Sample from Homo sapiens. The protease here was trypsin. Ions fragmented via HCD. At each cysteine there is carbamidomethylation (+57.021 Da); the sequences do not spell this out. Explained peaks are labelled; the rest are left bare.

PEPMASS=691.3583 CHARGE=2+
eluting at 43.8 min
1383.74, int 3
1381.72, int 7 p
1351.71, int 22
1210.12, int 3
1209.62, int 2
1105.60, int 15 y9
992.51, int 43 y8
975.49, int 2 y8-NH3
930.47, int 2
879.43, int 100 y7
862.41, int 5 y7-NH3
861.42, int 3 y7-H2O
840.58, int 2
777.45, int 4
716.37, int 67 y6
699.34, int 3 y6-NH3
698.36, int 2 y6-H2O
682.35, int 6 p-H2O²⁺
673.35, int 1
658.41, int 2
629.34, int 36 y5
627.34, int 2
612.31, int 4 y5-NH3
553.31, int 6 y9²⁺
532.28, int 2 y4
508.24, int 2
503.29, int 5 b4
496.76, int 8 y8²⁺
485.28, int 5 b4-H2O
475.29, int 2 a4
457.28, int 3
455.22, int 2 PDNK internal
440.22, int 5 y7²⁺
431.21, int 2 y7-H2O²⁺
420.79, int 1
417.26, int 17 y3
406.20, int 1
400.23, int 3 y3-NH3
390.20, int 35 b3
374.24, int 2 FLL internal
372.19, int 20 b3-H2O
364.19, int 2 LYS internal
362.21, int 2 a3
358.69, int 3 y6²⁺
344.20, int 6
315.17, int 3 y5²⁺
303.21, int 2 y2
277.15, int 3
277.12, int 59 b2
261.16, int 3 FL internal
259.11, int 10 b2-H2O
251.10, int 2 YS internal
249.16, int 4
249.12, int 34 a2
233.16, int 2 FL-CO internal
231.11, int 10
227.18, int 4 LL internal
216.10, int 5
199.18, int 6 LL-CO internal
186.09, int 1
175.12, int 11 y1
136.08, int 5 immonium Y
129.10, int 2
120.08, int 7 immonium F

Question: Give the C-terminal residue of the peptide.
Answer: Arginine, written R.

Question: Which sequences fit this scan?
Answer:
- EFLLYSPDNKR, probability 0.99

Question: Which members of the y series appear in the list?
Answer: y1, y2, y3, y4, y5, y6, y7, y8 and y9.

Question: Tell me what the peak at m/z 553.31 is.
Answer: You are looking at y9²⁺ at m/z 553.31, which corresponds to the last 9 residues (LLYSPDNKR), charge 2+.

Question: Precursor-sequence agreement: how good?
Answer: A theoretical m/z of 691.3592 puts the error at -1.2 ppm.